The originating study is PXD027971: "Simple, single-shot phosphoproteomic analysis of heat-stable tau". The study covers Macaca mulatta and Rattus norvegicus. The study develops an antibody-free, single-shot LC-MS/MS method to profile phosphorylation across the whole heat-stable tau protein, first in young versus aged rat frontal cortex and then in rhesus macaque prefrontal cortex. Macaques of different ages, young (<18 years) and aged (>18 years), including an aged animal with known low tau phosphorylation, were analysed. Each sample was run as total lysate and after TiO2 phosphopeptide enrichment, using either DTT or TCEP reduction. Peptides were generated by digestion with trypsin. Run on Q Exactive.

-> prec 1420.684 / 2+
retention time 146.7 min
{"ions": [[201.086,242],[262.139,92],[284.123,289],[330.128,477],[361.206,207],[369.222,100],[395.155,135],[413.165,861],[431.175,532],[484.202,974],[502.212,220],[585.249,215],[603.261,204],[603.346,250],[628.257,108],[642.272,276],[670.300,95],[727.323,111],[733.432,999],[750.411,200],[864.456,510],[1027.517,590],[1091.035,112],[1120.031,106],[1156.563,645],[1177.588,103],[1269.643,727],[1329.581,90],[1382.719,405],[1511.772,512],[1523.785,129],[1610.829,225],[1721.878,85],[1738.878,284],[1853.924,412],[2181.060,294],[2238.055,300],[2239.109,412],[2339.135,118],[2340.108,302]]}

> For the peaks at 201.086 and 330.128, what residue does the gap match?
Gap 129.042: glutamate (E), residue mass 129.043.

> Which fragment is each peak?
* 262.139 = y2
* 361.206 = y3
* 603.346 = y5
* 750.411 = y6
* 864.456 = y7
* 1027.517 = y8
* 1156.563 = y9
* 1269.643 = y10
* 1382.719 = y11
* 1511.772 = y12
* 1610.829 = y13
* 1738.878 = y14
* 1853.924 = y15
* 2181.060 = y18
* 1091.035 = y18^2+
* 2339.135 = y20
* 201.086 = b2
* 330.128 = b3
* 431.175 = b4
* 502.212 = b5
* 603.261 = b6
* 1329.581 = b13
* 1721.878 = y14-17
* 413.165 = b4-18
* 484.202 = b5-18
* 585.249 = b6-18
* 642.272 = b7-18
* 670.300 = internal-PTEDQV

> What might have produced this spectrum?
[Acetyl]-SAETATGPTEDQVEILEYNFNKVDK (confident)